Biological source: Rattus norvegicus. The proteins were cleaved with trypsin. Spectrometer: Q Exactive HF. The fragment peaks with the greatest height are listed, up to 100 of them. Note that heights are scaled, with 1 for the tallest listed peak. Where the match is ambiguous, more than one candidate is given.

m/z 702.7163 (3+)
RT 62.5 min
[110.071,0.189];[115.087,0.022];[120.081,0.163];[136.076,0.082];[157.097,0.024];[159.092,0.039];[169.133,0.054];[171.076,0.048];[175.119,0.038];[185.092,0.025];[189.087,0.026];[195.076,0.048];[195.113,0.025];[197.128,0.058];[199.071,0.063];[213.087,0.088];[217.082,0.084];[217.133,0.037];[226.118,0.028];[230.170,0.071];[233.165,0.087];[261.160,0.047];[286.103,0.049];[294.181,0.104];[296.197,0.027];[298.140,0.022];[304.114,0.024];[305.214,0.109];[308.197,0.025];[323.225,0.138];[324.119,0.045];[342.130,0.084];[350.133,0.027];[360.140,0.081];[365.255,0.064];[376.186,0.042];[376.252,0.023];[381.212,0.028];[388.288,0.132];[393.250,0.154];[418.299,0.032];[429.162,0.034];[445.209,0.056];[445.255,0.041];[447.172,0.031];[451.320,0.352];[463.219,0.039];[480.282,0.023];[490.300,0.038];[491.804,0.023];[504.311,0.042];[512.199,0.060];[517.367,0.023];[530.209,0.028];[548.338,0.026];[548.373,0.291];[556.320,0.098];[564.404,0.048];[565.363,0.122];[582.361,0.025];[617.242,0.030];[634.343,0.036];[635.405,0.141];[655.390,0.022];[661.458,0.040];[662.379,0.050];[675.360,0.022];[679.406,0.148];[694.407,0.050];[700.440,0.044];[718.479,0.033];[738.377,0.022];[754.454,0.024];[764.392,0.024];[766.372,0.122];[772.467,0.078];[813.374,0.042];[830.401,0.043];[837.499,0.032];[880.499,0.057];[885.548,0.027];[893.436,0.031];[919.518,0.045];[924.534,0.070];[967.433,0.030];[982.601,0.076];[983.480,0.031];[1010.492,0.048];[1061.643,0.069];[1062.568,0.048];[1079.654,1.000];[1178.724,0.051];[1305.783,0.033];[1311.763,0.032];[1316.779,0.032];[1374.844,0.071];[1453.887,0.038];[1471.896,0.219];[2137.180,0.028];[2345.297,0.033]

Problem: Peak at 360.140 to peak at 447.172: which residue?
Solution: Spacing 87.032 -> serine (S), residue mass 87.032.

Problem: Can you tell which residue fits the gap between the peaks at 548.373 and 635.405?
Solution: It works out to 87.032, which fits serine (S) (residue mass 87.032).

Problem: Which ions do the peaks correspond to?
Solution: 451.320 [y(1)]; 548.373 [y(2)]; 635.405 [y(3)]; 772.467 [y(4)]; 885.548 [y(5)]; 982.601 [y(6)]; 491.804 [y(6)^2]; 1079.654 [y(7)]; 1178.724 [y(8)]; 1374.844 [y(10)]; 1471.896 [y(11)]; 360.140 [b(3)]; 447.172 [b(4)]; 754.454 [y(4)-H2O]; 1061.643 [y(7)-H2O]; 679.406 [y(10)-NH3^2]; 1453.887 [y(11)-H2O]; 213.087 [b(2)-H2O]; 342.130 [b(3)-H2O]; 429.162 [b(4)-H2O]; 530.209 [b(5)-H2O]; 617.242 [b(6)-H2O]; 157.097 [int. SP-CO]; 169.133 [int. PV-CO]; 171.076 [int. ST-H2O]; 185.092 [int. SP]; 189.087 [int. ST]; 195.113 [int. PP]; 197.128 [int. PV]; 199.071 [int. SE-H2O]; 217.082 [int. SE]; 286.103 [int. SES-H2O]; 294.181 [int. PPV]; 296.197 [int. PVV]; 304.114 [int. SES]; 308.197 [int. PPL]; 381.212 [int. SPPV]; 393.250 [int. PPVV]; 445.255 [int. PPLH]; 490.300 [int. PPVVP]; 110.071 [immonium H]; 305.214 [cleaved tag]

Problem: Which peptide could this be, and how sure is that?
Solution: [Acetyl]-TSESTSPPVVPPLHSPK[TMTpro]
Match probability: 99%

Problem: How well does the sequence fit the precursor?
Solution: The theoretical m/z is 702.7183, which gives an error of -2.8 ppm.